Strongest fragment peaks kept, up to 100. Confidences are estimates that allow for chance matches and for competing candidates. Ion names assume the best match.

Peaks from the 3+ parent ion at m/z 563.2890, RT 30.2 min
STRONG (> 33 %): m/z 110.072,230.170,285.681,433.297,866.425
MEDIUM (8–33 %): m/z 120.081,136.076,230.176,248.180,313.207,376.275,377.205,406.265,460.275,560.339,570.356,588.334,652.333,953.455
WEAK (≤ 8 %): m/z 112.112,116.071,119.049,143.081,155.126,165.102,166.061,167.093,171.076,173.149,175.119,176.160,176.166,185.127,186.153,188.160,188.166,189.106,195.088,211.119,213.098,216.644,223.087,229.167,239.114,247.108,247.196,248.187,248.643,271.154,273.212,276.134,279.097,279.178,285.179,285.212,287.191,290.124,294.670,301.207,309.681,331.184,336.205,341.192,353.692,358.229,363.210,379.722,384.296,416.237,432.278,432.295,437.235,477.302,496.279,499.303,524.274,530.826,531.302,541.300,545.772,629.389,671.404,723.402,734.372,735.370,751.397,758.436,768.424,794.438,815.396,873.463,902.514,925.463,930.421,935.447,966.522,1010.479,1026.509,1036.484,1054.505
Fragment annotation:
ion	m/z
y2	433.297
immonium H	110.072
cleaved tag	230.170
y3++	285.681
b5-CH4SO	866.425
immonium Y	136.076
b3-CH4SO	588.334
y3	570.356
y1	376.275
b2-CH4SO	460.275
immonium F	120.081
b3	652.333
b6-CH4SO	953.455
b1	377.205
b2	524.274
b4-CH4SO	751.397
internal HG	195.088
y5	758.436
internal YD	279.097
y4	671.404
y6	873.463
b7-CH4SO	1054.505
internal HG-CO	167.093
internal FQ	276.134
internal TH	239.114
y4++	336.205
b5	930.421
y6++	437.235
y5++	379.722
a2	496.279
internal TH-CO	211.119
b4	815.396
Likeliest peptide: (tmt)-M(ox)FQYDSTHGK(tmt), probability 0.99
Modifications: a TMT 6/10/11-plex tag on the N-terminus, oxidation on M1 and a TMT 6/10/11-plex tag on K10; Elemental formula: C69[13C]8H116N16[15N]2O22S; Calculated mass: 1686.8441 Da; Precursor error: +0.6 ppm; Matched intensity: 70%; Backbone bonds with an ion: 9 of 9; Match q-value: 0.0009; Species: Homo sapiens; Cleavage: one end was not made by the enzyme; Order not fixed by the main ion series: none

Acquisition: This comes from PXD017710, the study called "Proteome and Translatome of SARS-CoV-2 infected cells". The sample is from Homo sapiens. Sample conditions: run type: fraction series; material: cells; fraction: 5. Peptides were generated by digestion with trypsin. Instrument used: Q Exactive HF. Fragmentation used: HCD.